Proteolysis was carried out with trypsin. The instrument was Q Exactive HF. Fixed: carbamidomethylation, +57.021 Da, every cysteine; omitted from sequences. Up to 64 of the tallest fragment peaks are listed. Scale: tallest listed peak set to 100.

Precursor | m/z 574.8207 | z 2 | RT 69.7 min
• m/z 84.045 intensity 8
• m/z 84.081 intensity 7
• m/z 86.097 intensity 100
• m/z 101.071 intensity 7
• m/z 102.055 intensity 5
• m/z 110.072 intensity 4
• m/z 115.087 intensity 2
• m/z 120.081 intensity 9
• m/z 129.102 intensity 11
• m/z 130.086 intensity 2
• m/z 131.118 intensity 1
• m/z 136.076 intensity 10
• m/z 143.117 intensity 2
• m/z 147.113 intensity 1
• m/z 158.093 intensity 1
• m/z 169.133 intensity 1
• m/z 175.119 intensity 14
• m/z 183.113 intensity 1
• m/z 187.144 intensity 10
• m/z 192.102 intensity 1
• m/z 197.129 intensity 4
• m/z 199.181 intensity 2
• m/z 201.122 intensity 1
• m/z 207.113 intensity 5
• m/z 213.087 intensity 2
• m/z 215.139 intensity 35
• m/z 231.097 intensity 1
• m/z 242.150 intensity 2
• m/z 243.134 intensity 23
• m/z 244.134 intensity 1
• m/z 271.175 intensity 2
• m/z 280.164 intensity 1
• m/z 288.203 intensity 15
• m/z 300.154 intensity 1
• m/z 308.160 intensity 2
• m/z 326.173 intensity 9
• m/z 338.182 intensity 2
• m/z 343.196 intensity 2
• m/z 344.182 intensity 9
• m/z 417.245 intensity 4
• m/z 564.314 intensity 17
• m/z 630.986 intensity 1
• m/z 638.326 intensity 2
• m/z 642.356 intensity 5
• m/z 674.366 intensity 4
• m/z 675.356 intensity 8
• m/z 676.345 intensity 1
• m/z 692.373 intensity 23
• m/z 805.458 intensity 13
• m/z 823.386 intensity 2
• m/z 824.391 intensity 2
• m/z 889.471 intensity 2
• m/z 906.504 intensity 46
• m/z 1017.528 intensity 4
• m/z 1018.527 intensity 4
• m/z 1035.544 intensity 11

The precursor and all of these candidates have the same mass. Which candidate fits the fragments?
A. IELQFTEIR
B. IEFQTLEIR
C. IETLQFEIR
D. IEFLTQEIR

The answer is C. Matches (b and y ions) = 6 for A, 6 for B, 10 for C and 6 for D.

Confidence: 99%
Assignments: 175.12 y1, 288.20 y2, 417.25 y3, 564.31 y4, 692.37 y5, 805.46 y6, 906.50 y7, 1035.54 y8, 243.13 b2, 344.18 b3, 158.09 y1-17, 271.18 y2-17, 674.37 y5-18, 889.47 y7-17, 1017.53 y8-18, 1018.53 y8-17, 326.17 b3-18, 215.14 a2, 213.09 int. ET-18, 231.10 int. ET, 242.15 int. LQ, 343.20 int. TLQ, 84.05 immonium E-18, 86.10 immonium L/I, 101.07 immonium Q, 102.06 immonium E, 120.08 immonium F